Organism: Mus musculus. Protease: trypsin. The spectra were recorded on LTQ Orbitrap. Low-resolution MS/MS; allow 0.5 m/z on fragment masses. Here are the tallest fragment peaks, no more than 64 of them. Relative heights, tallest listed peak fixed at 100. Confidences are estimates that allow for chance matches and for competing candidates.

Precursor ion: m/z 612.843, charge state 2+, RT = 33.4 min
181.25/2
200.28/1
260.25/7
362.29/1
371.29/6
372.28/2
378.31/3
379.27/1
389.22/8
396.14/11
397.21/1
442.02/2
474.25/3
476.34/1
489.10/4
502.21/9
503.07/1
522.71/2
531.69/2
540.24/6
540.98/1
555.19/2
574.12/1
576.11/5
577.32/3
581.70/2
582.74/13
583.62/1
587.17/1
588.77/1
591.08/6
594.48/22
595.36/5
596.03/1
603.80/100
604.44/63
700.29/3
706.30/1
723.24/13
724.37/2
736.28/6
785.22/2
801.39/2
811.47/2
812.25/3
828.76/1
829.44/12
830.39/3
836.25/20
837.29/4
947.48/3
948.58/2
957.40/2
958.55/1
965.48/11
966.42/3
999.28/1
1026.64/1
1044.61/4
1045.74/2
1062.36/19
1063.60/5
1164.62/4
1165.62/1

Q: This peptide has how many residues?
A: Its length is 10 residues.

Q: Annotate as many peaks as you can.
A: 181.25: y1+, 396.14: y3+, 723.24: y6+, 836.25: y7+, 965.48: y8+, 1062.36: y9+, 260.25: b2+, 389.22: b3+, 502.21: b4+, 700.29: b6+, 829.44: b7+, 378.31: y3-H2O+, 947.48: y8-H2O+, 371.29: b3-H2O+, 811.47: b7-H2O+, 812.25: b7-NH3+, 801.39: a7+, 603.80: precursor-H2O++, 397.21: y3+ M+1, 503.07: b4+ M+1, 724.37: y6+ M+1, 830.39: b7+ M+1, 837.29: y7+ M+1, 948.58: y8-H2O+ M+1, 966.42: y8+ M+1

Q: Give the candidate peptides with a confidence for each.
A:
#1 R(+6)PEIPTEQSR(+6) (secure, 99%)

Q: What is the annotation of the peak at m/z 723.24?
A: m/z 723.24 corresponds to y6+, i.e. the last 6 residues (PTEQSR), charge 1+.

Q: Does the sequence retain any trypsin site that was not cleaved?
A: Missed sites: 0.

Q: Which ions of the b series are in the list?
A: b2, b3, b4, b6 and b7.

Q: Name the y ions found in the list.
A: y1, y3, y6, y7, y8 and y9.